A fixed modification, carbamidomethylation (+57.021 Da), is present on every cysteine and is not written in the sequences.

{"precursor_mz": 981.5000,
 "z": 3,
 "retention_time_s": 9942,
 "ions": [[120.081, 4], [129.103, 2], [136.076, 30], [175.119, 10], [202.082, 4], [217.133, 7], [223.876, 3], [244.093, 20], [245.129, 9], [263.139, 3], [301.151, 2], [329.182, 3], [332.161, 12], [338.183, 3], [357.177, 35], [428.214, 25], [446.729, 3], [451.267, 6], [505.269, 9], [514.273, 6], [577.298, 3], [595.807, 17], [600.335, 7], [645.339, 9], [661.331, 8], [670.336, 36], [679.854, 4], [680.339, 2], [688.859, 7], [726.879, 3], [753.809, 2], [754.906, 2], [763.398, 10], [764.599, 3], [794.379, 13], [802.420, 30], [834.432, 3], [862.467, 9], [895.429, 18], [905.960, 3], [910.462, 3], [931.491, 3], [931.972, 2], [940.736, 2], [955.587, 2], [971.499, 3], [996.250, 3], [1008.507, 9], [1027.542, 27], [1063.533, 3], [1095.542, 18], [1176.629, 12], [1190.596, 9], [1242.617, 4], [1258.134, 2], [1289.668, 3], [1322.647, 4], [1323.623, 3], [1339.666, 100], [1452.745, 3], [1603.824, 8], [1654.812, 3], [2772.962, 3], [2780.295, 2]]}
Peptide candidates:
#1 [+42.0106]-SGGLAPSKSTVYVSNLPFSLTNNDLYR [99%]
Mods: acetylation on the N-terminus
Molecular formula: C131H204N34O43
Calculated mass: 2941.4822 Da
Explained intensity: 87%
Protein: Zinc finger CCHC-type and RNA-binding motif-containing protein 1 (ZCRB1, Q8TBF4)
Residues: 2-28
Taxon: Homo sapiens
Precursor neutral mass: 2941.478 Da
Order not fixed by the main ion series: S1-G3, P6-V11, N23-D24
Fragment assignments: 120.08 imm F | 136.08 imm Y | 175.12 y1 | 202.08 int SN | 217.13 int PF-CO | 244.09 b3 | 245.13 int PF | 263.14 int VY | 301.15 int VSN | 329.18 a4 | 332.16 y5-NH3++ | 338.18 y2 | 357.18 b4 | 428.21 b5 | 451.27 y3 | 505.27 b11-H2O++ | 514.27 b11++ | 595.81 b12++ | 600.34 int PSKSTV | 645.34 b13++ | 661.33 y11-H2O++ | 670.34 y11++ | 679.85 b14-H2O++ | 680.34 y5 | 688.86 b14++ | 726.88 y12++ | 794.38 y6 | 802.42 b16++ | 895.43 y7 | 910.46 b10-H2O | 1008.51 y8 | 1027.54 b11 | 1095.54 y9 | 1190.60 b12 | 1242.62 y10 | 1258.13 y22++ | 1289.67 b13 | 1322.65 y11-NH3 | 1339.67 y11 | 1452.75 y12 | 1603.82 b16

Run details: The sample originates from Homo sapiens. The sample: strain: K562; material: cytoplasmic fraction; extract: total protein; method: nanoLC-MS/MS Q Exactive Plus, data-dependent. The proteins were cleaved with trypsin. Tandem mass spectra were obtained by HCD.